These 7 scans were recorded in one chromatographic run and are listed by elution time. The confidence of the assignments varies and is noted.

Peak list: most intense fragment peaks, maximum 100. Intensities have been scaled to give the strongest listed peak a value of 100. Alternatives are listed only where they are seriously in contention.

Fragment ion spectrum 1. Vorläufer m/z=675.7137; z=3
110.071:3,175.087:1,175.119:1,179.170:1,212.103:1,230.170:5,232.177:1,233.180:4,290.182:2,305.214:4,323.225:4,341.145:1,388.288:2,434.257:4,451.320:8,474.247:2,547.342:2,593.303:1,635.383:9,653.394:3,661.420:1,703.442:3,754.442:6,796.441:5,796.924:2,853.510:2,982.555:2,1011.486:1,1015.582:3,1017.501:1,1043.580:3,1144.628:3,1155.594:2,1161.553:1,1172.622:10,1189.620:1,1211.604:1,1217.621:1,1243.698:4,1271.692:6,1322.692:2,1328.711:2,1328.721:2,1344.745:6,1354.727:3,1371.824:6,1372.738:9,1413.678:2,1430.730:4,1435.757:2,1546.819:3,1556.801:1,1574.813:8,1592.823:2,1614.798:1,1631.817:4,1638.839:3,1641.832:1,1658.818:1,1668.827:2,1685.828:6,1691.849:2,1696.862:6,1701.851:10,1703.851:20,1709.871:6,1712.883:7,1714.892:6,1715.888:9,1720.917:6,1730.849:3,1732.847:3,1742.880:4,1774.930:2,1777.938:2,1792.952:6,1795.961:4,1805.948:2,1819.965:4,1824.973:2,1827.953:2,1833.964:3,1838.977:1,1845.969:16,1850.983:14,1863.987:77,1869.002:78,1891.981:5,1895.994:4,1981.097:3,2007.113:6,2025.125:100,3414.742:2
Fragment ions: 305.214 -> cleaved tag; 434.257 -> b1; 451.320 -> y1; 547.342 -> b2; 635.383 -> y2-H2O; 653.394 -> y2; 703.442 -> b3; 754.442 -> y3; 796.441 -> y10 2+; 853.510 -> y4; 982.555 -> y5; 1015.582 -> a6; 1043.580 -> b6; 1144.628 -> a7; 1155.594 -> b7-NH3; 1172.622 -> b7; 1243.698 -> a8; 1271.692 -> b8; 1322.692 -> y8; 1344.745 -> a9; 1354.727 -> b9-H2O; 1372.738 -> b9; 1546.819 -> a10; 1556.801 -> b10-H2O; 1574.813 -> b10; 2025.125 -> precursor
Best candidate: [TMTpro]-ELRPNEEVTW[Oxidation]K[TMTpro]
Chance of being right: 40%
Not ruled out: none of these 60%

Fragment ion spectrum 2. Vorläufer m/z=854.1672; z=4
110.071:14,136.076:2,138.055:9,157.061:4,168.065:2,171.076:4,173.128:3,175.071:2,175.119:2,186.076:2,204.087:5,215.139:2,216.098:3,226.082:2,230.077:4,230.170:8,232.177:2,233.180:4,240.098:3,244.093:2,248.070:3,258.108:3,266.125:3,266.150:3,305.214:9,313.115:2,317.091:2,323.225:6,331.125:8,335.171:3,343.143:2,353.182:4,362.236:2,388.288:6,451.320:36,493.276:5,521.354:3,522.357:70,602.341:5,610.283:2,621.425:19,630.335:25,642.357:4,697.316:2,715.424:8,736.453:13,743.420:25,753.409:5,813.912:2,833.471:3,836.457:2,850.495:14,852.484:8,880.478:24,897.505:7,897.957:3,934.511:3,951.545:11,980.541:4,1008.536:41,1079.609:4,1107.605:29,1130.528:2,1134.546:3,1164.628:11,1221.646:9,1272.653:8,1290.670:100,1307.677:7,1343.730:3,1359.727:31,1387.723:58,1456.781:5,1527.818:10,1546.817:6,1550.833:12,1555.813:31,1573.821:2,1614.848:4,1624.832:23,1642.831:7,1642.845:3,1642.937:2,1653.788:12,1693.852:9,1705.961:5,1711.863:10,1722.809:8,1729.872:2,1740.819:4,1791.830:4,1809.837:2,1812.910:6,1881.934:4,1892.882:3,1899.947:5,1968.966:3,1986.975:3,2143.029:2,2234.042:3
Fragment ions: 110.071 -> immonium H; 157.061 -> int(SS-H2O); 175.071 -> int(SS); 215.139 -> int(LT); 216.098 -> int(TN); 230.077 -> int(ND); 248.070 -> int(SC[Carbamidomethyl]); 266.125 -> int(HQ); 266.150 -> int(PPA); 305.214 -> cleaved tag; 313.115 -> int(TND-H2O); 331.125 -> int(TND); 353.182 -> int(PPAS); 362.236 -> b1; 451.320 -> y1; 493.276 -> b2; 522.357 -> y2; 602.341 -> a3; 621.425 -> y3; 630.335 -> b3; 715.424 -> a4; 736.453 -> y4; 743.420 -> b4; 833.471 -> y5-NH3; 850.495 -> y5; 852.484 -> a5; 880.478 -> b5; 934.511 -> y6-NH3; 951.545 -> y6; 980.541 -> a6; 1008.536 -> b6; 1079.609 -> a7; 1107.605 -> b7; 1164.628 -> b8; 1221.646 -> b9; 1290.670 -> b10-H3PO4; 1387.723 -> b11-H3PO4; 1555.813 -> b13-H3PO4; 1642.845 -> b14-H3PO4; 1653.788 -> b13; 1722.809 -> b14-H2O; 1729.872 -> b15-H3PO4; 1740.819 -> b14; 1809.837 -> b15-H2O
Best candidate: [TMTpro]-GMHIHQVGGS[Phospho]PPASSTSSC[Carbamidomethyl]SLTNDVAK[TMTpro]
Chance of being right: 90%

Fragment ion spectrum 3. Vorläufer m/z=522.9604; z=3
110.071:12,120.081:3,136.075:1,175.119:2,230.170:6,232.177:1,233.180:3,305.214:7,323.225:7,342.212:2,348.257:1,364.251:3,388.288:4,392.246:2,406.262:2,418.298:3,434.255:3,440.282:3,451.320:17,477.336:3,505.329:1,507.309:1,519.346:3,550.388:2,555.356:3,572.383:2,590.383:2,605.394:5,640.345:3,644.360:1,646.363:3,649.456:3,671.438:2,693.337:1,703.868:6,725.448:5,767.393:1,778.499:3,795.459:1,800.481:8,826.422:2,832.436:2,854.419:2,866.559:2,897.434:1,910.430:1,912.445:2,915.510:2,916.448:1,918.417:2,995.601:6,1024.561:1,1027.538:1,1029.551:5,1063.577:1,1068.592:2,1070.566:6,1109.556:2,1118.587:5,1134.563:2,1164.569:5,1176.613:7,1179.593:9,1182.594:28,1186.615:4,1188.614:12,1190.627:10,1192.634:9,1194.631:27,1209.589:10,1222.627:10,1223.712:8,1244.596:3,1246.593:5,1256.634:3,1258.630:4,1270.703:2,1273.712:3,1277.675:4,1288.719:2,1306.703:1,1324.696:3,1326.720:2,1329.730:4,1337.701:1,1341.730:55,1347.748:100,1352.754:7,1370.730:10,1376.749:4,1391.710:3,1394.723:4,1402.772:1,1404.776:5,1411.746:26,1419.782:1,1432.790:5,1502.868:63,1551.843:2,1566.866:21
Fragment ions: 305.214 -> cleaved tag; 364.251 -> a1; 392.246 -> b1; 451.320 -> y1; 477.336 -> a2; 505.329 -> b2; 550.388 -> y2; 649.456 -> y3; 767.393 -> b4; 800.481 -> y4; 854.419 -> b5-CH4SO; 915.510 -> y5; 918.417 -> b5; 1566.866 -> precursor
Best candidate: [TMTpro]-SLM[Oxidation]DEVVK[TMTpro] and a sodium ion in place of a proton (+21.982 Da), position not fixed by the fragments
Chance of being right: 40%
Not ruled out: none of these 60%

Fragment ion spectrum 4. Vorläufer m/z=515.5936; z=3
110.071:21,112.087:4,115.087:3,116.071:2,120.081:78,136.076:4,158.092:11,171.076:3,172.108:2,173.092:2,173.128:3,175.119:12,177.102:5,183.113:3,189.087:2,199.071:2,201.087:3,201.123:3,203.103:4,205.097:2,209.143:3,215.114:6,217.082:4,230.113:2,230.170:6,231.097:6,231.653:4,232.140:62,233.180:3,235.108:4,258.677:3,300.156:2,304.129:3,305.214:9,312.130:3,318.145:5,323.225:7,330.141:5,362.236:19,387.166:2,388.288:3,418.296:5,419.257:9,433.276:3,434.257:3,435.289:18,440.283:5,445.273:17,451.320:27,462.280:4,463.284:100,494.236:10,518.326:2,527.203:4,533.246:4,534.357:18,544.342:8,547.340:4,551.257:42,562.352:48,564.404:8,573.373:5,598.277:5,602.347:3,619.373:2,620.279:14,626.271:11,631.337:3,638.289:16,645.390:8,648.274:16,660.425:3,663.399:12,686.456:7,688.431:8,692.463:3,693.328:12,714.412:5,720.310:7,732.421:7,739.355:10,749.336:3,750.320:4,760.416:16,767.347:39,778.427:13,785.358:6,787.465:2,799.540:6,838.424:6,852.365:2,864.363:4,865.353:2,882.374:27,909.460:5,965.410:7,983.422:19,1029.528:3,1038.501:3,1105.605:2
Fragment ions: 112.087 -> immonium R-NH3; 120.081 -> immonium F; 158.092 -> y1-NH3; 173.128 -> int(TV-CO); 175.119 -> y1; 177.102 -> int(GF-CO); 183.113 -> int(TV-H2O); 189.087 -> int(TD-CO); 199.071 -> int(TD-H2O); 201.123 -> int(TV); 205.097 -> int(GF); 215.114 -> y2-NH3; 217.082 -> int(TD); 232.140 -> y2; 305.214 -> cleaved tag; 330.141 -> y3-NH3; 362.236 -> b1; 435.289 -> a2; 445.273 -> b2-H2O; 463.284 -> b2; 494.236 -> y4; 533.246 -> y5-H2O; 534.357 -> a3; 544.342 -> b3-H2O; 551.257 -> y5; 562.352 -> b3; 620.279 -> y6; 645.390 -> b4-H2O; 663.399 -> b4; 749.336 -> y7-H2O; 750.320 -> y7-NH3; 760.416 -> b5-H2O; 767.347 -> y7; 778.427 -> b5; 864.363 -> y8-H2O; 865.353 -> y8-NH3; 882.374 -> y8; 965.410 -> y9-H2O; 983.422 -> y9
Best candidate: [TMTpro]-GTVTDFS[Dehydrated]GFDGR
Chance of being right: 80%
Not ruled out: none of these 20%

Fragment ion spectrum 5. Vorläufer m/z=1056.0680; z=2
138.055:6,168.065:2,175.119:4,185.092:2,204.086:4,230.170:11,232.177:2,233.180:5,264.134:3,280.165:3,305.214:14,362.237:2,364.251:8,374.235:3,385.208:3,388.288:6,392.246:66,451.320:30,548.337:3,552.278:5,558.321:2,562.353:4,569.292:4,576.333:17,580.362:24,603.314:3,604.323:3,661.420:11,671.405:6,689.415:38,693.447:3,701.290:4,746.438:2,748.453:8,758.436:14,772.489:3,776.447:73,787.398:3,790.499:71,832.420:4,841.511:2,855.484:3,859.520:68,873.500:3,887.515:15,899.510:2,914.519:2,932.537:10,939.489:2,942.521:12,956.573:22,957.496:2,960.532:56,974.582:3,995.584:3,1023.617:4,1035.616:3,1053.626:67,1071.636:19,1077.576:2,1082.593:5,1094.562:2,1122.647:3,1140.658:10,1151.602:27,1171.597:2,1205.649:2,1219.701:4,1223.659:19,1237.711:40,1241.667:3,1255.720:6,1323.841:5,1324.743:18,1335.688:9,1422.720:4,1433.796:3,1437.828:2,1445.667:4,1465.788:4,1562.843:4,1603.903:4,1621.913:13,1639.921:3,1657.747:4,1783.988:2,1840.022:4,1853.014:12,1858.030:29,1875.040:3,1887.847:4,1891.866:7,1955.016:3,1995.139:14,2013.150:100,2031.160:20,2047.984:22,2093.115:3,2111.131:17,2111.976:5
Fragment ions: 185.092 -> int(PS); 305.214 -> cleaved tag; 364.251 -> a1; 385.208 -> int(PSLS); 392.246 -> b1; 451.320 -> y1; 548.337 -> a3; 558.321 -> b3-H2O; 562.353 -> y2-H2O; 569.292 -> int(PSLSPS); 576.333 -> b3; 580.362 -> y2; 661.420 -> a4; 671.405 -> b4-H2O; 689.415 -> b4; 693.447 -> y3; 701.290 -> int(PPS[Phospho]PIE); 748.453 -> a5; 758.436 -> b5-H2O; 772.489 -> y4-H2O; 776.447 -> b5; 790.499 -> y4; 855.484 -> b6-H2O; 859.520 -> y5-H3PO4; 873.500 -> b6; 932.537 -> a7; 939.489 -> y5-H2O; 942.521 -> b7-H2O; 956.573 -> y6-H3PO4; 957.496 -> y5; 960.532 -> b7; 1053.626 -> y7-H3PO4; 1140.658 -> y8-H3PO4; 1151.602 -> y7; 1223.659 -> b10-H3PO4; 1237.711 -> y9-H3PO4; 1324.743 -> y10-H3PO4; 1335.688 -> y9; 1422.720 -> y10; 1433.796 -> b12-H3PO4; 1437.828 -> y11-H3PO4; 1562.843 -> b13-H3PO4; 1621.913 -> y13-H3PO4; 2111.131 -> precursor
Best candidate: [TMTpro]-SPSLSPSPPS[Phospho]PIEK[TMTpro]
Chance of being right: 99%

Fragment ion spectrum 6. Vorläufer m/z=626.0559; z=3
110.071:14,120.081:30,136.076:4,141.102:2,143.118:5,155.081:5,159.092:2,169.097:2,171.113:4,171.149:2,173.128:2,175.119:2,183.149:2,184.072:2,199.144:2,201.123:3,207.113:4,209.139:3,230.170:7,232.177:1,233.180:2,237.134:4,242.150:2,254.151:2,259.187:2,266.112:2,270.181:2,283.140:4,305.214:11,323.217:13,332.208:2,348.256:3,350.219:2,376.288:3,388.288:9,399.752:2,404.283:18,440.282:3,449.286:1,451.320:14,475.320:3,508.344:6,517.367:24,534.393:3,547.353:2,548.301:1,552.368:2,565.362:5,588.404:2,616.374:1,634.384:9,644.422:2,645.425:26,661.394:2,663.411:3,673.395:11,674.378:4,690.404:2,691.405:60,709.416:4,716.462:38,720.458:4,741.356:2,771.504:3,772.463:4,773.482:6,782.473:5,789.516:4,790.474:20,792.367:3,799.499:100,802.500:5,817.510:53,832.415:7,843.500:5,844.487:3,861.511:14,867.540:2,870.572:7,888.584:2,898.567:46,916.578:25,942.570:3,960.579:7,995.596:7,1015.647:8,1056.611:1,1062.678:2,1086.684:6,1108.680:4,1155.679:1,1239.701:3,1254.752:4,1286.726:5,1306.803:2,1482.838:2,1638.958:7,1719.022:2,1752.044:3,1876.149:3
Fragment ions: 143.118 -> int(VA-CO); 171.113 -> int(VA); 171.149 -> int(VV-CO); 173.128 -> int(TV-CO); 184.072 -> int(GS[Dehydrated]G); 199.144 -> int(VV); 201.123 -> int(TV); 242.150 -> int(LQ); 270.181 -> int(VVA); 283.140 -> int(VGS[Dehydrated]G); 305.214 -> cleaved tag; 376.288 -> a1; 404.283 -> b1; 451.320 -> y1; 508.344 -> y2; 517.367 -> b2; 547.353 -> y3-H2O; 565.362 -> y3; 616.374 -> y11 2+; 634.384 -> y4; 645.425 -> b3; 673.395 -> y5-H2O; 674.378 -> y5-NH3; 691.405 -> y5; 716.462 -> b4; 772.463 -> y6-H2O; 789.516 -> a5; 790.474 -> y6; 799.499 -> b5-H2O; 817.510 -> b5; 843.500 -> y7-H2O; 844.487 -> y7-NH3; 861.511 -> y7; 888.584 -> a6; 898.567 -> b6-H2O; 916.578 -> b6; 942.570 -> y8-H2O; 960.579 -> y8; 1015.647 -> b7; 1086.684 -> b8; 1876.149 -> precursor
Best candidate: [TMTpro]-VLQATVVAVGS[Dehydrated]GGK[TMTpro]
Chance of being right: 90%

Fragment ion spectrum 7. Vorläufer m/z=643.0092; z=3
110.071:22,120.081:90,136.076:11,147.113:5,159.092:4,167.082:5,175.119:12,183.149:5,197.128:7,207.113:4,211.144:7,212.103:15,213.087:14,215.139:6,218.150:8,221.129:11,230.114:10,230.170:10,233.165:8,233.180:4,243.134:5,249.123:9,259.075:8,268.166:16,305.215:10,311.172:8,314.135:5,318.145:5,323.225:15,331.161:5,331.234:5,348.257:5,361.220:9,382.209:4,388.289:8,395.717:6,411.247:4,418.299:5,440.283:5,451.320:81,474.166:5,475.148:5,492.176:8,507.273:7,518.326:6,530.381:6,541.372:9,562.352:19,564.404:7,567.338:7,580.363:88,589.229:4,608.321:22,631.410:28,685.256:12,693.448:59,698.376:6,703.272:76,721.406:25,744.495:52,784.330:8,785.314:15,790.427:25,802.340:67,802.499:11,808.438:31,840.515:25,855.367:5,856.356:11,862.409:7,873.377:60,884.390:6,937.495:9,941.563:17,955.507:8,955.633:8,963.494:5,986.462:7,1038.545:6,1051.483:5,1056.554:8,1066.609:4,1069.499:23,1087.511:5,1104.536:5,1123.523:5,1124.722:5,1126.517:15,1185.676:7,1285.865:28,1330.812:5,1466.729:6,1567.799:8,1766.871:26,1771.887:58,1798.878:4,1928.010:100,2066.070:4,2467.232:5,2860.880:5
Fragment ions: 120.081 -> immonium F; 197.128 -> int(LT-H2O); 212.103 -> b2-CH4SO; 213.087 -> int(DP); 215.139 -> int(LT); 221.129 -> int(TF-CO); 243.134 -> int(LE); 249.123 -> int(TF); 259.075 -> b2-NH3; 305.215 -> cleaved tag; 311.172 -> int(PNV); 314.135 -> int(TDP); 382.209 -> int(PNVA); 451.320 -> y1; 474.166 -> b4-H2O; 475.148 -> b4-NH3; 492.176 -> b4; 562.352 -> y2-H2O; 580.363 -> y2; 589.229 -> b5; 685.256 -> b6-H2O; 693.448 -> y3; 703.272 -> b6; 784.330 -> b7-H2O; 785.314 -> b7-NH3; 802.340 -> b7; 840.515 -> y4; 855.367 -> b8-H2O; 856.356 -> b8-NH3; 873.377 -> b8; 941.563 -> y5; 986.462 -> b9; 1069.499 -> b10-H2O; 1087.511 -> b10
Best candidate: QM[Oxidation]TDPNVALTFLEK[TMTpro]
Chance of being right: 90%
Not ruled out: QTM[Oxidation]DPNVALTFLEK[TMTpro] 5%
The order of two neighbouring residues is in doubt.

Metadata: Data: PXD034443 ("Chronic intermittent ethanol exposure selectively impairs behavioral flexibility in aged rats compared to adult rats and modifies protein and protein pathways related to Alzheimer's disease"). Species of origin: Rattus norvegicus. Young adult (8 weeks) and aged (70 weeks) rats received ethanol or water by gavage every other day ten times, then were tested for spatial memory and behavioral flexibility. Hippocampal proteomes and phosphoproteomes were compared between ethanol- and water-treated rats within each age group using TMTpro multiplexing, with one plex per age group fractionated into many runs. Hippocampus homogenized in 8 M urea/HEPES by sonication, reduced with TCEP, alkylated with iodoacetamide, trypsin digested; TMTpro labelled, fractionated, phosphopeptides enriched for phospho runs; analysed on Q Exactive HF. Experimental condition: material: hippocampus; time: young adult (8 weeks old at start); tmt mix: ethanol gavage and water gavage rats; fraction: 21. The protease here was trypsin. Acquisition was done on Q Exactive HF.